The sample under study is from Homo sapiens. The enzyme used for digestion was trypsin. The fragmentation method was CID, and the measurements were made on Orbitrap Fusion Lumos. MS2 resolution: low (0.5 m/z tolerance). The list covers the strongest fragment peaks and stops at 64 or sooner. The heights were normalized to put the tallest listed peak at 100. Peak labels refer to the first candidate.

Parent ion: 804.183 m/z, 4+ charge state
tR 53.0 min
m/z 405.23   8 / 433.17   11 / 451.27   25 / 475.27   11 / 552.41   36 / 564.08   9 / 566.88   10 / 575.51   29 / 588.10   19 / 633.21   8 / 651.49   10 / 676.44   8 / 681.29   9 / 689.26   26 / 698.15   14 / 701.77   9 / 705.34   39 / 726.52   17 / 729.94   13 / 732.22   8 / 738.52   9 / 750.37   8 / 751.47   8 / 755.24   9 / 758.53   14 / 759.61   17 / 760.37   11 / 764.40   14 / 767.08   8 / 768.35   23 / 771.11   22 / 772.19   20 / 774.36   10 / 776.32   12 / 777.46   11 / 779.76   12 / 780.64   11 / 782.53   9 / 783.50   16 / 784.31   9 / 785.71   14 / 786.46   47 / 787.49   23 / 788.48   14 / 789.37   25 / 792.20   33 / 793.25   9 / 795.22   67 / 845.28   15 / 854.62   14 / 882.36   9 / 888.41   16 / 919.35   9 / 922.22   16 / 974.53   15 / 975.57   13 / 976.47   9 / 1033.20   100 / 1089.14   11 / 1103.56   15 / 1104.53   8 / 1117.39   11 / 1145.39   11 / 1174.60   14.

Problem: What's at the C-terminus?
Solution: Lysine [K].

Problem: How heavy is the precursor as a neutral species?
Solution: 3212.703 Da, found by subtracting 1.00728 from the m/z and multiplying the difference by 4.

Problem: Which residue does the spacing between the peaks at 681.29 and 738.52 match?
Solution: The two peaks differ by 57.23; this matches glycine (G), residue mass 57.02.

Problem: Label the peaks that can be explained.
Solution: {"a(1)": 405.23, "b(1) or y(1)-H2O": 433.17, "y(1)": 451.27, "y(2)": 552.41, "y(8)(2+)": 575.51, "b(3)": 633.21, "y(3)": 681.29, "y(10)(2+)": 689.26, "y(4)": 738.52, "b(5)-NH3": 786.46, "b(5)-NH3 13C": 787.49, "b(10)(2+)": 854.62, "b(11)(2+)": 919.35, "b(13)(2+)": 1033.20, "b(15)(2+)": 1117.39, "b(8)": 1174.60}

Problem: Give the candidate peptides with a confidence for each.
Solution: (+304.21)-QAEVANQETK(+304.21)EDLPAENGETK(+304.21)
Estimated confidence: 99%

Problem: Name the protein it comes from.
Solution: Non-histone chromosomal protein HMG-14 (HMGN1, P05114), residues 62 to 82.

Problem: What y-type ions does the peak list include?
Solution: y1, y2, y3, y4, y8 and y10.

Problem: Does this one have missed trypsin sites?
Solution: 1 left uncut: after K10.